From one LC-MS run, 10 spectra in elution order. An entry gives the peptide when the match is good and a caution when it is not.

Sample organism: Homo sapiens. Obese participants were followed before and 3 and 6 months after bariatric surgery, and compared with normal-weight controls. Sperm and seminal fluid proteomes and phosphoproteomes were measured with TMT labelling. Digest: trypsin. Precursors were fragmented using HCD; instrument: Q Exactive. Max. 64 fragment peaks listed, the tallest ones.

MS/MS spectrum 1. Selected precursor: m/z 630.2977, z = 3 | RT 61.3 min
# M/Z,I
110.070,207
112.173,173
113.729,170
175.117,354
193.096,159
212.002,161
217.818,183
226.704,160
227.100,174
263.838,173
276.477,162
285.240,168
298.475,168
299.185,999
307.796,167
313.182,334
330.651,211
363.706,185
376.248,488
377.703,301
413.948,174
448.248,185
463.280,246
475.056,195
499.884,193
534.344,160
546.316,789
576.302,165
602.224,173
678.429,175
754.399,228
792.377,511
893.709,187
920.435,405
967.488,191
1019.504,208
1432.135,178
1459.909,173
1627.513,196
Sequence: [+304.2071]-AST[+79.9663]PEVQSEQSSVR 98%
Assignments: 175.12: y1 | 448.25: y4 | 576.30: y5 | 792.38: y7 | 920.44: y8 | 1019.50: y9 | 376.25: b1 | 463.28: b2 | 546.32: b3-98

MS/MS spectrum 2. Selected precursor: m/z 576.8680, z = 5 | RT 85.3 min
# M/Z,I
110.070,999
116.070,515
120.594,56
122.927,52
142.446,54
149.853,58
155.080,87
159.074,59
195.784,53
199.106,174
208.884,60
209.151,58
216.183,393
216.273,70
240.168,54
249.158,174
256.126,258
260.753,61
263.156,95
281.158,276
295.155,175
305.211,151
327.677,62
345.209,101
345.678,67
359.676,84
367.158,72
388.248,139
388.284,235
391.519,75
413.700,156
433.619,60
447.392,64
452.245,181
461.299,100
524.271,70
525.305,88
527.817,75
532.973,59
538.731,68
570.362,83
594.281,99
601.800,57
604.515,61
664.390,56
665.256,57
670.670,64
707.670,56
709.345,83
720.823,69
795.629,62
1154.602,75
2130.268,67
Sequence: [+304.2071]-M[+15.9949]HEGDEGPGHHHK[+304.2071]PGLGEGT[+79.9663]P 90%
Assignments: 116.07: y1 | 452.25: b1 | 295.16: b2^2 | 359.68: b3^2 | 538.73: b7^2 | 199.11: y2-98 | 256.13: y3-98 | 709.35: y8-98 | 525.31: b2-64 | 110.07: imm H | 305.21: whole tag

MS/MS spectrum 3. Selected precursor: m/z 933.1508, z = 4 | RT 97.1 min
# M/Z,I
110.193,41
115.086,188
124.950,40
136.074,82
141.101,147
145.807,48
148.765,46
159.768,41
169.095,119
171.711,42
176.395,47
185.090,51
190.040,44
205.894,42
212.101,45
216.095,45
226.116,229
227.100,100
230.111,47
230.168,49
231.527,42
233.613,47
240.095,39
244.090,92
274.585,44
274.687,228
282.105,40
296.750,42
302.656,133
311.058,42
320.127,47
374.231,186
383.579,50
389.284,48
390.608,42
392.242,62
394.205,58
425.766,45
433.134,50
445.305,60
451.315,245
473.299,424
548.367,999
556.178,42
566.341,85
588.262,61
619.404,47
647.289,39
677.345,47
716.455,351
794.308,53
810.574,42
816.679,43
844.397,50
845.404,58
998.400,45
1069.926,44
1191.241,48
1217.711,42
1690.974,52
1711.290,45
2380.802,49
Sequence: [+304.2071]-S[+79.9663]VPC[+57.0215]DSNEANEM[+15.9949]MPETSSGYSDPQPAPK[+304.2071] 45%; else [+304.2071]-SVPC[+57.0215]DS[+79.9663]NEANEM[+15.9949]MPETSSGYSDPQPAPK[+304.2071] 5%; else [+304.2071]-SVPC[+57.0215]DS[+79.9663]NEANEMM[+15.9949]PETSSGYSDPQPAPK[+304.2071] 5%
Assignments for the leading candidate: 451.32: y1 | 548.37: y2 | 274.69: y2^2 | 619.40: y3 | 716.46: y4 | 473.30: b2-98 | 845.40: b5-98 | 141.10: internal PA-28 | 169.10: internal PA | 216.10: internal NE-28 | 226.12: internal PQ | 227.10: internal PE | 244.09: internal NE | 394.21: internal PQPA | 136.07: imm Y

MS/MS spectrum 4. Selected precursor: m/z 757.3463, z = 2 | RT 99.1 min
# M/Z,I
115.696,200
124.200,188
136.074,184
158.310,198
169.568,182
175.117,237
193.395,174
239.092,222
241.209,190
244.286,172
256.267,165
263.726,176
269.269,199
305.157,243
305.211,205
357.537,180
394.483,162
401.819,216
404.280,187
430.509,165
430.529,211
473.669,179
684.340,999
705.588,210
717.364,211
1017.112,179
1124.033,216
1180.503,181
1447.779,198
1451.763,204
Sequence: [+304.2071]-VS[+79.9663]GSDAAGYFR 50%; else [+304.2071]-VSGS[+79.9663]DAAGYFR 40%
Assignments for the leading candidate: 175.12: y1 | 684.34: y6 | 404.28: b1 | 305.16: y2-17 | 136.07: imm Y

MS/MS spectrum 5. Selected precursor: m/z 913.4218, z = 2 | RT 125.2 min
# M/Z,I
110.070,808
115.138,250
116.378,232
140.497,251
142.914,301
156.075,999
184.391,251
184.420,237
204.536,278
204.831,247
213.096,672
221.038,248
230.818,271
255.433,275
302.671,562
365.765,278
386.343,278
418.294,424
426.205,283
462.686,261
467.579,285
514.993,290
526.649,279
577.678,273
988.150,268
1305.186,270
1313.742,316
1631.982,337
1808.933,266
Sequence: [+304.2071]-LLES[+79.9663]IENSEDVGH 65%; else [+304.2071]-LLESIENS[+79.9663]EDVGH 25%
Assignments for the leading candidate: 156.08: y1 | 213.10: y2 | 418.29: b1 | 110.07: imm H

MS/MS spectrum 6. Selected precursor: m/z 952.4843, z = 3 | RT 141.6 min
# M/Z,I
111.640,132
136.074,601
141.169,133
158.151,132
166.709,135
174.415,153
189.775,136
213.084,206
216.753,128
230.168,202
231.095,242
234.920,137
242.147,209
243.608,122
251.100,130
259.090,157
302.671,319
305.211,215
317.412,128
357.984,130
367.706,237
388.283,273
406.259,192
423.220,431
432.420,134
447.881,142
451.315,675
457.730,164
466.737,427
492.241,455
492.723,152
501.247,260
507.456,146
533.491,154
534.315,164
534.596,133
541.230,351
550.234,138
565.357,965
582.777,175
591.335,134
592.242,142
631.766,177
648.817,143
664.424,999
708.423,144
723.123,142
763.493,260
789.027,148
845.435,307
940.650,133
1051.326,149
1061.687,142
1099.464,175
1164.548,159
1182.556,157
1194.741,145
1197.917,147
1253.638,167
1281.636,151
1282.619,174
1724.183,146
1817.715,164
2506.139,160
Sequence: [+304.2071]-TQGGS[+79.9663]QSSYVLQTEELVVNK[+304.2071] 95%
Assignments: 451.32: y1 | 565.36: y2 | 664.42: y3 | 763.49: y4 | 406.26: b1 | 534.32: b2 | 591.34: b3 | 845.44: b6-98 | 1099.46: b8-18 | 1182.56: b9-98 | 1281.64: b10-98 | 136.07: imm Y | 305.21: whole tag

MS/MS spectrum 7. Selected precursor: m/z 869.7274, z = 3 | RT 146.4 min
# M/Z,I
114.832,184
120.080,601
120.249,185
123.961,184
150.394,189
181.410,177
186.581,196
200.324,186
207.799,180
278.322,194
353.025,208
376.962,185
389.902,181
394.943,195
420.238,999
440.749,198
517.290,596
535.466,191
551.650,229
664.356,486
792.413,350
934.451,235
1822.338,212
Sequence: [+304.2071]-DPFQQPTLDNDDS[+79.9663]YLGELR 70%; else [+304.2071]-DPFQQPTLDNDDSY[+79.9663]LGELR 15%
Assignments for the leading candidate: 420.24: b1 | 517.29: b2 | 664.36: b3 | 792.41: b4 | 934.45: y8-98 | 120.08: imm F

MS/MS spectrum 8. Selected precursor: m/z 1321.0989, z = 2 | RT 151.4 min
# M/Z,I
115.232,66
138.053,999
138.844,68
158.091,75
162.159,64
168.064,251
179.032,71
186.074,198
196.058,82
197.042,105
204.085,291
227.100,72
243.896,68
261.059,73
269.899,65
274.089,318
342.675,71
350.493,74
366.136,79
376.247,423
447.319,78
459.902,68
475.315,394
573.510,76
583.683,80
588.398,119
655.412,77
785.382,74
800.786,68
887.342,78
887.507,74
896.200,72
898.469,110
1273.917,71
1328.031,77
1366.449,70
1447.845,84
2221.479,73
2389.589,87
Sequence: [+304.2071]-AVISPDGEC[+57.0215]S[+79.9663]IDDLSFYVNR 70%; else [+304.2071]-AVIS[+79.9663]PDGEC[+57.0215]SIDDLSFYVNR 20%
Assignments for the leading candidate: 785.38: y6 | 898.47: y7 | 376.25: b1 | 475.32: b2 | 588.40: b3 | 887.51: b6 | 158.09: y1-17 | 447.32: a2

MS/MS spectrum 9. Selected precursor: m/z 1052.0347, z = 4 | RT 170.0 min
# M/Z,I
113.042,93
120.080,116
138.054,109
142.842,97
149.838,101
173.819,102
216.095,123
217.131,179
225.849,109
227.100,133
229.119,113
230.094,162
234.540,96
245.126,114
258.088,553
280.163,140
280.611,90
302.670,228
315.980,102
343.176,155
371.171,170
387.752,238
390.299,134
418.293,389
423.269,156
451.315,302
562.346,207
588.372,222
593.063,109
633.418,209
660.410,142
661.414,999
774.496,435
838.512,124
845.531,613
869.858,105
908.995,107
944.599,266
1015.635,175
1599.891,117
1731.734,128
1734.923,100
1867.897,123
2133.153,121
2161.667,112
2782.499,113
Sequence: [+304.2071]-ISGVLAVAPFPC[+57.0215]IPES[+79.9663]QFLELQTASDPDLHHK[+304.2071] 35%; else [+304.2071]-ISGVLAVAPFPC[+57.0215]IPESQFLELQTAS[+79.9663]DPDLHHK[+304.2071] 30%; else [+304.2071]-ISGVLAVAPFPC[+57.0215]IPESQFLELQT[+79.9663]ASDPDLHHK[+304.2071] 25%
Assignments for the leading candidate: 451.32: y1 | 588.37: y2 | 838.51: y4 | 418.29: b1 | 562.35: b3 | 661.41: b4 | 774.50: b5 | 845.53: b6 | 944.60: b7 | 1015.64: b8 | 390.30: a1 | 633.42: a4 | 217.13: internal PF-28 | 227.10: internal PE | 230.09: internal PC[+57.0215]-28 | 245.13: internal PF | 258.09: internal PC[+57.0215] | 371.17: internal PC[+57.0215]I | 120.08: imm F

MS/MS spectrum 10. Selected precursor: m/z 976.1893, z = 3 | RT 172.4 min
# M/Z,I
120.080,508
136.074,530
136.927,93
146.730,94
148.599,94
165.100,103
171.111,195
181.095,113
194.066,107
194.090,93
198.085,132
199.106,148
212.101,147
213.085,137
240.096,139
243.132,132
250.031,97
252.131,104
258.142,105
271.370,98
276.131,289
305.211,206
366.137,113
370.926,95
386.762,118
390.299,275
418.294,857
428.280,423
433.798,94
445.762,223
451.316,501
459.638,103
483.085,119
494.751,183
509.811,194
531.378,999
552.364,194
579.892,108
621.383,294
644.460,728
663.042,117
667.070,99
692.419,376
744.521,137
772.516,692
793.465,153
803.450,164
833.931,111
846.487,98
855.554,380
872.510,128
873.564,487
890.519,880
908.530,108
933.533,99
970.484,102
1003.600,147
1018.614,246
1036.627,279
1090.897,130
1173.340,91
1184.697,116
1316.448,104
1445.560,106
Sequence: [+304.2071]-IILQTYFQQSGLELPTAS[+79.9663]TK[+304.2071] 98%
Assignments: 451.32: y1 | 552.36: y2 | 494.75: y6^2 | 418.29: b1 | 531.38: b2 | 644.46: b3 | 772.52: b4 | 873.56: b5 | 1036.63: b6 | 621.38: y3-98 | 692.42: y4-98 | 793.47: y5-98 | 890.52: y6-98 | 970.48: y6-18 | 445.76: y6-98^2 | 1003.60: y7-98 | 855.55: b5-18 | 1018.61: b6-18 | 390.30: a1 | 744.52: a4 | 171.11: internal GL | 181.10: internal PT-18 | 199.11: internal PT | 243.13: internal LE | 258.14: internal SGL | 276.13: internal FQ | 120.08: imm F | 136.07: imm Y | 305.21: whole tag